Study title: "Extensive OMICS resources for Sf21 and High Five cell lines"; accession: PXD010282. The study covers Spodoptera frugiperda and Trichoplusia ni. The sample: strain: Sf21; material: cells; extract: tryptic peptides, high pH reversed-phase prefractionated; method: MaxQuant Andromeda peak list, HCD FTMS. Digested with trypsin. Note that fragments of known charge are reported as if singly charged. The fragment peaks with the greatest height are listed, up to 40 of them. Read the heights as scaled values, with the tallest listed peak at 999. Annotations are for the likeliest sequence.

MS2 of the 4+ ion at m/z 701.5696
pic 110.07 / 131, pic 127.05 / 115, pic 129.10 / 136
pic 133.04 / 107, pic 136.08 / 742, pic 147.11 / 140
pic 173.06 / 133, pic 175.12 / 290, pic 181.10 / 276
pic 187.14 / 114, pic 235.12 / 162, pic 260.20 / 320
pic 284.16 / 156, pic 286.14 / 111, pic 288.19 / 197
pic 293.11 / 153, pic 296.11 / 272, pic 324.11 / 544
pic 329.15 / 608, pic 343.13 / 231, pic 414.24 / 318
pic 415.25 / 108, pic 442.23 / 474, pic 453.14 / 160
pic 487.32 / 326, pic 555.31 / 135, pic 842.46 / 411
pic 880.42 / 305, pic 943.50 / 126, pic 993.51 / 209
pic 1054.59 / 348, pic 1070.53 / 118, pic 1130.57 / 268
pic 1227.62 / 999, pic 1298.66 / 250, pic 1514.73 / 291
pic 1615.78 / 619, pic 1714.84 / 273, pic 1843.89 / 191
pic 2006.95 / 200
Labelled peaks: 175.12: y1 +R, 880.42: y7, 993.51: y8 +L, 1130.57: y9 +H, 1227.62: y10 +P, 1298.66: y11 +A, 1514.73: y13 +SE, 1615.78: y14 +T, 1714.84: y15 +V, 1843.89: y16 +E, 2006.95: y17 +Y, 173.06: b2 +GD, 343.13: b4-H2O, 235.12: internal-PH, 293.11: internal-YE, 453.14: internal-C[Carbamidomethyl]YE, 110.07: Imm-H, 133.04: Imm-C(cam), 136.08: Imm-Y
Call: GDSTIYC[Carbamidomethyl]YEVTSEAPHLC[Carbamidomethyl]ALSHHR - confident, 99%
Modified residues: carbamidomethylation on C7 and carbamidomethylation on C18; Elemental formula: C119H179N35O40S2; Theoretical neutral mass: 2802.2490 Da; Mass error: +0.1 ppm; Explained intensity: 52%; Bonds covered: 12 of 23; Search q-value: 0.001; Residues whose order the peaks leave open: G1-D2, S3-C7, S12-E13, C18-H23